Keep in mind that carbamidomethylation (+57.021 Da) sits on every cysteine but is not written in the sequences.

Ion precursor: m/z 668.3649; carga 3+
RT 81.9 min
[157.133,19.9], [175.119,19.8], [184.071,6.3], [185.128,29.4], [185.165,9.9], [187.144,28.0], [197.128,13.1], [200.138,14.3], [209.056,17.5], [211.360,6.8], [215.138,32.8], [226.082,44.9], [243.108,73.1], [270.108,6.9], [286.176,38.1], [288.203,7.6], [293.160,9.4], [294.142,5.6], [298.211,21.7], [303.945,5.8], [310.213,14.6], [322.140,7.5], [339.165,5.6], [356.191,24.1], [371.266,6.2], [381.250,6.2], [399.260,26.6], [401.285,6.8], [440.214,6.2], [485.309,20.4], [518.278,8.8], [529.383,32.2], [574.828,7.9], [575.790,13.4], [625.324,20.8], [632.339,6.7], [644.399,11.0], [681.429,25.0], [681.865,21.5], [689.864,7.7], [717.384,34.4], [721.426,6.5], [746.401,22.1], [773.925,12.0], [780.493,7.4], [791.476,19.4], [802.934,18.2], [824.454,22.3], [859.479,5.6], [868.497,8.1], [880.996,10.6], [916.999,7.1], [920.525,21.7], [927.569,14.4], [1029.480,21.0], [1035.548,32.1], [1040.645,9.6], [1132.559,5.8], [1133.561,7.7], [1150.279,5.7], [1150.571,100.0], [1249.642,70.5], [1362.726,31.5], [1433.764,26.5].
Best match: NQITLALVDDEFDKLLR (confident, 99%)
Modifications: none | Formula: C89H147N23O29 | Calculated monoisotopic mass: 2002.0735 Da | Matched intensity: 73% | Bond coverage: 14 of 16 | Protein's organism: Mus musculus | Measured neutral mass: 2002.073 Da
Peaks accounted for: 1150.571 y9; 243.108 b2; 1249.642 y10; 226.082 b2-NH3; 286.176 int TLA; 717.384 y12 2+; 215.138 int IT; 529.383 y4; 1035.548 y8; 1362.726 y11; 185.128 int LA; 187.144 int IT-CO; 399.260 int ITLA; 1433.764 y12; 356.191 b3; 824.454 y14 2+; 298.211 int LAL; 920.525 y7; 681.865 y11 2+; 625.324 y10 2+; 157.133 int LA-CO; 175.119 y1; 791.476 y6; 575.790 y9 2+; 197.128 int IT-H2O; 773.925 y13 2+; 880.996 y15 2+; 518.278 y8 2+; 1133.561 y9-H2O iso1; 288.203 y2; 401.285 y3; 440.214 b4-NH3; 1132.559 y9-H2O; 339.165 b3-NH3

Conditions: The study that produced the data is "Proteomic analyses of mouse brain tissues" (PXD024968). Derived from Mus musculus. Tissue proteins run briefly into an SDS-PAGE gel, single band excised, trypsin digested; label-free shotgun LC-MS/MS on a Q Exactive HF; Mascot search against mouse SwissProt. Proteins were subjected to digestion with trypsin. Spectra from Q Exactive HF, fragmentation method HCD.